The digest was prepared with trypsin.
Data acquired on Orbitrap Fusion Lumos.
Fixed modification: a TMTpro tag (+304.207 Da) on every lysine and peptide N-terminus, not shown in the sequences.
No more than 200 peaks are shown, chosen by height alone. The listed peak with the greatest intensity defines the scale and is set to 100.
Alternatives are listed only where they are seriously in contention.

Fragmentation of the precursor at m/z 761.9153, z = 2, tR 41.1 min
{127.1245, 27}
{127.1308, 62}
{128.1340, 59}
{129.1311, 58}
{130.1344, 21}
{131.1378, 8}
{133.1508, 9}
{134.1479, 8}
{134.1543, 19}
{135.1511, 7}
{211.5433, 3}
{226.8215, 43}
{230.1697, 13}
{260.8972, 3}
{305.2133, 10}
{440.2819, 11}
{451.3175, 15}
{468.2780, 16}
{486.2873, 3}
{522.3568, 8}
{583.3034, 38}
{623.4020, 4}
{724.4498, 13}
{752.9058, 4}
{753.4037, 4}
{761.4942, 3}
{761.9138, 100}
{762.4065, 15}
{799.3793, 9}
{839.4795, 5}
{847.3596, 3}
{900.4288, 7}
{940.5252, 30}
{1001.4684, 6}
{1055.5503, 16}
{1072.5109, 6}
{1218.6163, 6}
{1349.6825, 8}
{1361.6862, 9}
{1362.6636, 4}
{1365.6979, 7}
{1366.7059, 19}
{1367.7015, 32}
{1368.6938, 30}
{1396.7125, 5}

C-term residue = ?
Lysine, symbol K.

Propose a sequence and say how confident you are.
YN[Deamidated]TDTTAK - 0.99

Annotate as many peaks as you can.
451.3175 [y1] | 522.3568 [y2] | 623.4020 [y3] | 724.4498 [y4] | 839.4795 [y5] | 940.5252 [y6] | 1055.5503 [y7] | 468.2780 [b1] | 583.3034 [b2] | 799.3793 [b4] | 900.4288 [b5] | 1001.4684 [b6] | 1072.5109 [b7] | 440.2819 [a1] | 752.9058 [prec-H2O^2+] | 753.4037 [prec-NH3^2+] | 761.9138 [prec^2+] | 305.2133 [tag ion] | 127.1245 [tag reporter] | 127.1308 [tag reporter] | 128.1340 [tag reporter] | 129.1311 [tag reporter] | 130.1344 [tag reporter] | 131.1378 [tag reporter] | 133.1508 [tag reporter] | 134.1479 [tag reporter] | 134.1543 [tag reporter] | 135.1511 [tag reporter]